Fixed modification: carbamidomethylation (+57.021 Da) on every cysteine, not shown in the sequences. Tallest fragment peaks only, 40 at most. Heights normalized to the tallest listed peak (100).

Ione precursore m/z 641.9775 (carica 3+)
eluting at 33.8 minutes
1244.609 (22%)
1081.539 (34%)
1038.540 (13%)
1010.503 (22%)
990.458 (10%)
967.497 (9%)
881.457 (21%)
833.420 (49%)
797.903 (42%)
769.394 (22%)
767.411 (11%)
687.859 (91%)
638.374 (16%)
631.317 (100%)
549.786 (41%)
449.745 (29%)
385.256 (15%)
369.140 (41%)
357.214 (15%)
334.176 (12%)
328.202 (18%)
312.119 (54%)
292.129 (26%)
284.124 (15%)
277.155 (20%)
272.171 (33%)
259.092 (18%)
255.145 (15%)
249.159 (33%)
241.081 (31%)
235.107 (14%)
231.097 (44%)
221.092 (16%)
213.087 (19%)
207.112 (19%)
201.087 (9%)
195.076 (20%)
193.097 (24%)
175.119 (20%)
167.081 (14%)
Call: EEAGYLYAENENRLPR
Assignment confidence: 99%
Modified residues: none | Precursor mass error: -0.8 ppm | Matched intensity: 89% | Bonds covered: 11 of 15 | Protein: Trehalose phosphorylase (MMYC01_207158, A0A175W0C2) | Residues: 818-833 | Protein's organism: Madurella mycetomatis | Neutral mass: 1922.911 Da | Residues whose order the peaks leave open: A8-E9, N10-E11, N12-R13
Assignments:
1244.609 (22%) (y10-17)
1081.539 (34%) (y9-17)
1038.540 (13%) (?)
1010.503 (22%) (y8-17)
990.458 (10%) (?)
967.497 (9%) (?)
881.457 (21%) (y7-17)
833.420 (49%) (y14^2+)
797.903 (42%) (y13^2+)
769.394 (22%) (y12^2+)
767.411 (11%) (y6-17)
687.859 (91%) (y11^2+)
638.374 (16%) (y5-17)
631.317 (100%) (y10^2+)
549.786 (41%) (y9^2+)
449.745 (29%) (y7^2+)
385.256 (15%) (y3)
369.140 (41%) (b4-18)
357.214 (15%) (?)
334.176 (12%) (GYL internal)
328.202 (18%) (y5^2+)
312.119 (54%) (b3-18)
292.129 (26%) (AGY internal)
284.124 (15%) (?)
277.155 (20%) (YL internal)
272.171 (33%) (y2)
259.092 (18%) (b2)
255.145 (15%) (y2-17)
249.159 (33%) (YL-28 internal)
241.081 (31%) (b2-18)
235.107 (14%) (YA internal)
231.097 (44%) (a2)
221.092 (16%) (GY internal)
213.087 (19%) (?)
207.112 (19%) (YA-28 internal)
201.087 (9%) (EA internal)
195.076 (20%) (?)
193.097 (24%) (GY-28 internal)
175.119 (20%) (y1)
167.081 (14%) (?)

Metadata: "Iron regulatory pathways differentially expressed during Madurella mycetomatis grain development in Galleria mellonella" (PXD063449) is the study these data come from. The sample originates from Madurella mycetomatis. Conditions of this sample: strain: MM55; material: mycelia; treatment: iron limitation; time: 7 days; medium: iron-deplete yeast nitrogen base with glucose and glutamine, pH 6.5; extract: SDS lysate, FASP tryptic digest. Proteins were proteolysed with trypsin. MS/MS on Q Exactive, fragmentation by HCD.